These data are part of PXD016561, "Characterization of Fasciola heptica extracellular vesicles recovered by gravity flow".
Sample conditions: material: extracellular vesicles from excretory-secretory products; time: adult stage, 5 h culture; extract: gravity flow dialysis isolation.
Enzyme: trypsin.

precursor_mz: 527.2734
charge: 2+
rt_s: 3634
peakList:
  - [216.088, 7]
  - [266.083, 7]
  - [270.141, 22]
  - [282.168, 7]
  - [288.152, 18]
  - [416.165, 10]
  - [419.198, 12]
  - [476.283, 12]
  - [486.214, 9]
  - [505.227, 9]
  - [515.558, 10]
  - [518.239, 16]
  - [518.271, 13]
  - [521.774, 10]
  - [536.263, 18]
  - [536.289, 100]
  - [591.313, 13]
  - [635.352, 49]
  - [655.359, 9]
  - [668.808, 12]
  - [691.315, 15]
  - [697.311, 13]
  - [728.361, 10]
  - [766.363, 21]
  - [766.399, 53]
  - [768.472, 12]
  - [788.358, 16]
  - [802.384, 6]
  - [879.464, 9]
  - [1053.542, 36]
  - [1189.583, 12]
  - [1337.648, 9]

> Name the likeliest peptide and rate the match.
* SSLMVPYTR (very high, 99%)

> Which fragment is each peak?
mz,ion
270.141,b3-H2O
288.152,b3
419.198,b4
518.271,b5
536.289,y4
635.352,y5
766.399,y6
879.464,y7
1053.542,p